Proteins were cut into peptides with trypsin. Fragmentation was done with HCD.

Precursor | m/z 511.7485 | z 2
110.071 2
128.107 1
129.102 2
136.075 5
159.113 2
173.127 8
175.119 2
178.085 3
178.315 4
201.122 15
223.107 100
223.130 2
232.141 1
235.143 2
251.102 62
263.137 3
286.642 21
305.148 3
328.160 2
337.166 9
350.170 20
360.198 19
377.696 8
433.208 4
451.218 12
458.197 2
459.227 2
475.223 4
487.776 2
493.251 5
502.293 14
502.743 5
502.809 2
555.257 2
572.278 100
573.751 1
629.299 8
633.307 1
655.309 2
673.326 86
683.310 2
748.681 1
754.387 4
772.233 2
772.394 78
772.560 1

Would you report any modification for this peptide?
Nope.

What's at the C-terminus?
R, that is, arginine.

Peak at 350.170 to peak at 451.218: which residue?
The distance between the peaks is 101.048, which fits the residue mass of threonine (T), 101.048.

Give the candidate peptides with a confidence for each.
SYVTPDQGR (0.99)

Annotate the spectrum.
136.075 = Imm-Y | 173.127 = int. VT-CO | 175.119 = y1 | 201.122 = int. VT | 223.107 = a2 | 232.141 = y2 | 235.143 = int. YV-CO | 251.102 = b2 | 263.137 = int. YV | 286.642 = y5(2+) | 328.160 = y6-H2O(2+) | 337.166 = y6(2+) | 350.170 = b3 | 360.198 = y3 | 377.696 = y7-H2O(2+) | 433.208 = b4-H2O | 451.218 = b4 | 458.197 = y4-NH3 | 459.227 = y8-H2O(2+) | 475.223 = y4 | 502.743 = p-H2O(2+) | 555.257 = y5-NH3 | 572.278 = y5 | 655.309 = y6-H2O | 673.326 = y6 | 754.387 = y7-H2O | 772.394 = y7

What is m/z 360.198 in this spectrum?
m/z 360.198 is y3: the last 3 residues (QGR), charge 1+.

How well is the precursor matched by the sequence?
theoretical_mz=511.7487; error=-0.4 ppm.

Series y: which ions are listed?
y1, y2, y3, y4, y5, y6 and y7.